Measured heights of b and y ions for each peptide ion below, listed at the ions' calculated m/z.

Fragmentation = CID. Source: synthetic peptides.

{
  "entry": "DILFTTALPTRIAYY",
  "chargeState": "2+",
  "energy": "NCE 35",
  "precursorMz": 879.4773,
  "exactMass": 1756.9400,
  "mz": [342.202,345.145,416.182,489.271,529.266,590.318,615.348,671.890,685.367,691.366,707.409,708.880,762.403,765.422,786.414,788.940,821.964,883.467,996.551,1067.588,1073.588,1168.636,1229.689,1269.684,1342.773,1413.810,1416.752],
  "intensity": [0.02,0.17,0.03,0.02,0.03,0.02,0.04,0.03,0.05,0.02,0.28,0.08,0.14,0.03,0.02,1.00,0.01,0.05,0.24,0.08,0.01,0.05,0.07,0.05,0.10,0.30,0.02],
  "ion": ["b3+","y2+","y3+","b4+","y4+","b5+","b11++","b12++","y5+","b6+","b13++","y12++","b7+","y13++","y6+","b14++","y14++","y7+","y8+","y9+","b10+","y10+","b11+","y11+","b12+","b13+","y12+"]
}

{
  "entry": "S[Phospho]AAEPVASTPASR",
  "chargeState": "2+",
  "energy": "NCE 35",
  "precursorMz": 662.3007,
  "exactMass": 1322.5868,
  "mz": [310.080,430.241,439.122,443.243,507.764,531.289,543.283,618.321,635.244,689.358,706.281,788.426,793.313,885.479,894.360,1014.521],
  "intensity": [0.11,0.20,0.21,0.09,0.21,0.11,0.03,0.17,0.08,0.16,0.07,0.01,0.03,1.00,0.06,0.13],
  "ion": ["b3+","y4+","b4+","y9++","y10++","y5+","y11++","y6+","b6+","y7+","b7+","y8+","b8+","y9+","b9+","y10+"]
}

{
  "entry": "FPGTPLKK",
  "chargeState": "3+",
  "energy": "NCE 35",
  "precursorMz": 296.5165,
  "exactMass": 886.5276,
  "mz": [147.113,243.176,245.128,275.208,322.211,371.218,388.292,485.345],
  "intensity": [0.04,0.04,0.04,0.02,0.16,1.00,0.02,0.04],
  "ion": ["y1+","y4++","b2+","y2+","y6++","b7++","y3+","y4+"]
}

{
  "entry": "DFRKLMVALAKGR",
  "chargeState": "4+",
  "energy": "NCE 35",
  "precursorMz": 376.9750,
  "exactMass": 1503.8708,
  "mz": [175.119,216.140,232.140,264.479,272.682,274.153,308.200,320.200,330.695,357.735,358.876,360.235,362.899,414.932,423.255,431.272,463.955,479.797,481.268,537.810,544.357,547.299,615.394],
  "intensity": [0.12,0.08,0.33,0.08,0.21,0.04,0.29,0.25,0.29,1.00,0.08,0.33,0.12,0.25,0.96,0.29,0.12,0.21,0.38,0.17,0.12,0.21,0.12],
  "ion": ["y1+","y4++","y2+","b6+++","y5++","b4++","y6++","y9+++","b5++","y7++","b9+++","y3+","y10+++","y11+++","y8++","y4+","y12+++","y9++","b8++","b9++","y5+","b4+","y6+"]
}

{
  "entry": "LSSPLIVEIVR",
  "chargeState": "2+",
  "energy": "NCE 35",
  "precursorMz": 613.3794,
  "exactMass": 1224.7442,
  "mz": [201.123,274.187,387.271,469.805,498.292,513.321,516.314,710.445,728.466,841.551,938.603,1025.635,1051.640,1112.667],
  "intensity": [0.03,0.06,0.11,0.86,0.06,1.00,0.26,0.06,0.43,0.09,0.46,0.23,0.03,0.06],
  "ion": ["b2+","y2+","y3+","y8++","b5+","y9++","y4+","b7+","y6+","y7+","y8+","y9+","b10+","y10+"]
}

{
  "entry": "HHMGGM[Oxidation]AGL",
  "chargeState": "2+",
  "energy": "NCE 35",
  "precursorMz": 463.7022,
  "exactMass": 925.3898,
  "mz": [189.123,260.160,275.125,334.126,369.644,398.155,406.166,407.196,464.217,520.208,521.239,652.279,667.244,738.281,795.302],
  "intensity": [0.09,0.07,0.07,0.20,0.41,1.00,0.32,0.11,0.01,0.02,0.06,0.07,0.20,0.10,0.10],
  "ion": ["y2+","y3+","b2+","b6++","b7++","b8++","b3+","y4+","y5+","b5+","y6+","y7+","b6+","b7+","b8+"]
}

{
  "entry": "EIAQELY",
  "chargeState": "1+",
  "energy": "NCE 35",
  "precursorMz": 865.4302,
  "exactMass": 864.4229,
  "mz": [314.171,424.208,442.230,552.266,571.272,623.304,684.356],
  "intensity": [0.01,0.10,0.18,0.06,0.31,0.10,1.00],
  "ion": ["b3+","y3+","b4+","y4+","b5+","y5+","b6+"]
}